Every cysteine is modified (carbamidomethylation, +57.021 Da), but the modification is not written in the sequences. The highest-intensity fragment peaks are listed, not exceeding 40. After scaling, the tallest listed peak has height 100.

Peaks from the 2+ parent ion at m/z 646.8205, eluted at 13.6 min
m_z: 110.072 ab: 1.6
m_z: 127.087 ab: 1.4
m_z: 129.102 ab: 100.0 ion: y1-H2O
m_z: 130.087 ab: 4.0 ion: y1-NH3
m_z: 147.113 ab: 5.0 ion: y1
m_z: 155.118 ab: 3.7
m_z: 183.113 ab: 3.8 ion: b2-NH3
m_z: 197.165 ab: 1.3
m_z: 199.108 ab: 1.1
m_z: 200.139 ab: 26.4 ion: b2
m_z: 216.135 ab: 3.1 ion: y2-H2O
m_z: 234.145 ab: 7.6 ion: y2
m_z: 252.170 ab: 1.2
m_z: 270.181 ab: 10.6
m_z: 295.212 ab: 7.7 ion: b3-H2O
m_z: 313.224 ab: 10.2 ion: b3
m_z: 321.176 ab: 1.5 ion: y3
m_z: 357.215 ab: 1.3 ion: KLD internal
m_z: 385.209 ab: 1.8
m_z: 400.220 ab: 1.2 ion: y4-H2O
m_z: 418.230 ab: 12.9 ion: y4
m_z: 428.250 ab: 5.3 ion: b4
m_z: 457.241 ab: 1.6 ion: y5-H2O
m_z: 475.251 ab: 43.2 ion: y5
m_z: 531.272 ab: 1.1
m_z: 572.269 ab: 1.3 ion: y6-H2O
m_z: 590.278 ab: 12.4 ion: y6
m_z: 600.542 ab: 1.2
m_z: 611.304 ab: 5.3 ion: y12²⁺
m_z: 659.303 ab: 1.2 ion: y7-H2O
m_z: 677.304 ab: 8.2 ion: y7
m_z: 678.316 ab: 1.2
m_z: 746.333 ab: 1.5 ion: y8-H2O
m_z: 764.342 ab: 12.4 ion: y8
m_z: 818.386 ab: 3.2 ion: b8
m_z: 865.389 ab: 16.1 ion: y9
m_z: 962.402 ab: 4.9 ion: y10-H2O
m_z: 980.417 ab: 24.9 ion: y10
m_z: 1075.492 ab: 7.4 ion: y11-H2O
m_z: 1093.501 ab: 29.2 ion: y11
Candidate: AKLDTSSN[+0.9840]GPSSK, 0.99
Modified residues: deamidation on N8
Molecular formula: C52H89N15O23
Error: +0.7 ppm
Bond coverage: 12 of 12
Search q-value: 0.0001
Source protein: Microtubule-associated protein futsch,Electromotor neuron-associated protein 2 (MEDL_48354, A0A8S3TQ29)
Position in protein: 1239-1251
Organism: Mytilus edulis
Measured neutral mass: 1291.626 Da

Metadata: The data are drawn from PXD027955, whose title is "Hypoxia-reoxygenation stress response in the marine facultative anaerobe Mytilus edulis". Source species: Mytilus edulis. Conditions of this sample: material: digestive gland mitochondria; extract: phosphoprotein enrichment; treatment: normoxic control. Enzymatic digestion was performed using trypsin. Recorded on Q Exactive.